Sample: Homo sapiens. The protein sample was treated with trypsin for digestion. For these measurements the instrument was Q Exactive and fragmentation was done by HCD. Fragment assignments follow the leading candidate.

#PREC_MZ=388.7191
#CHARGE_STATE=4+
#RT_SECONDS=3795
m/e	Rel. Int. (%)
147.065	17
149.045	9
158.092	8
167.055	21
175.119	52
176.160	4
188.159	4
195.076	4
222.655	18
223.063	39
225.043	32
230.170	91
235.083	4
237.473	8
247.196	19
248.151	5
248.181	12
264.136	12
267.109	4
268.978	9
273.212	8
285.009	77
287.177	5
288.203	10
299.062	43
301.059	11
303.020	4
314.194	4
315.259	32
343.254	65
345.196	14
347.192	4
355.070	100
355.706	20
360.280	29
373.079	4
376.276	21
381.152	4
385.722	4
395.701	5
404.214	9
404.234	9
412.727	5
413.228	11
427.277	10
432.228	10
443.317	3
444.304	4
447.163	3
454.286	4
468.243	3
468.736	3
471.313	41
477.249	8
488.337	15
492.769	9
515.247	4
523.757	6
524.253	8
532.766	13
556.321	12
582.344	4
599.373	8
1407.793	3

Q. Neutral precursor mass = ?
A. In daltons, 1550.847, from (m/z − 1.00728) × 4.

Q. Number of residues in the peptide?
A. A total of 10 residues.

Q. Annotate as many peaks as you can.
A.
158.092  y1-17
175.119  y1
222.655  y3^2+
230.170  cleaved tag
237.473  y5^3+
287.177  y4^2+
314.194  y2-17
315.259  a1
343.254  b1
347.192  y5-17^2+
355.706  y5^2+
381.152  int. ENH
404.214  y6-17^2+
412.727  y6^2+
427.277  y3-17
443.317  a2
444.304  y3
454.286  b2-17
468.243  y7-18^2+
468.736  y7-17^2+
471.313  b2
477.249  y7^2+
532.766  y8-17^2+
556.321  y4-17
582.344  b3-17
599.373  b3

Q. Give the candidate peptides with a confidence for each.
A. [TMT6plex]-LQQENHELRR (prob. 99%)

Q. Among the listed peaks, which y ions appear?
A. y1, y3, y4, y5, y6 and y7.

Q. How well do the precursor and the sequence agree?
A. The calculated m/z equals 388.7193; accordingly, the error equals -0.5 ppm.